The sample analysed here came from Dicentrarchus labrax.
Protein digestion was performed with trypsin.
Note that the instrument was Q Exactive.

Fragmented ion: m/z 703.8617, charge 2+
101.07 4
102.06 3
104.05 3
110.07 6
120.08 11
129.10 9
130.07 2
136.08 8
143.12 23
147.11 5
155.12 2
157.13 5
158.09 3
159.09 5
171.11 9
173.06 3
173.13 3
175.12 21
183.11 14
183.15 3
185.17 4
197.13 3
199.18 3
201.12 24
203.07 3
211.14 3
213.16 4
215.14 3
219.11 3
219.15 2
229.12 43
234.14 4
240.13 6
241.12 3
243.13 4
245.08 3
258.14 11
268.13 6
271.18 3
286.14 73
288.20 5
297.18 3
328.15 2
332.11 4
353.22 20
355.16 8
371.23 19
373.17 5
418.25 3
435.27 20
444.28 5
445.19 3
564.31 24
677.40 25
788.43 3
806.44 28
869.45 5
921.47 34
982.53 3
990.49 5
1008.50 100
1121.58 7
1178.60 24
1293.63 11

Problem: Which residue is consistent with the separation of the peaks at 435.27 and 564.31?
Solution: The separation is 129.04, consistent with glutamate (E) at residue mass 129.04.

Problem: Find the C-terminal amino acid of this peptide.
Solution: Arginine (R).

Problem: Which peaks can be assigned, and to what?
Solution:
175.12  y_1 +R
288.20  y_2 +L
435.27  y_3 +F
564.31  y_4 +E
677.40  y_5 +I
806.44  y_6 +E
921.47  y_7 +D
1008.50  y_8 +S
1121.58  y_9 +L
1178.60  y_10 +G
1293.63  y_11 +D
229.12  b_2 +LD
286.14  b_3 +G
158.09  y_1-NH3
271.18  y_2-NH3
418.25  y_3-NH3
788.43  y_6-H2O
990.49  y_8-H2O
268.13  b_3-H2O
201.12  a_2
258.14  a_3
143.12  GL-CO internal
171.11  GL internal
173.06  DG internal
203.07  SD internal
215.14  EI-CO internal
243.13  EI internal
245.08  DE internal
332.11  SDE internal
373.17  DGLS internal
445.19  LSDE internal
102.06  imm E
120.08  imm F

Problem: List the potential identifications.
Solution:
1. LDGLSDEIEFLR: 99%

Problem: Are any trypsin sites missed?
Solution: Missed cleavages: none.

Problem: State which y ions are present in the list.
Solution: y1, y2, y3, y4, y5, y6, y7, y8, y9, y10 and y11.

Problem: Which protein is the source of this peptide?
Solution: 'Keratin, type II cytoskeletal 8' (KRT8, E6ZFH1), residues 257 to 268 (other genes whose proteins hold it: 1).

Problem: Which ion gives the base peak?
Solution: The ion y_8 gives the peak at m/z 1008.50; it corresponds to the last 8 residues (SDEIEFLR), charge 1+.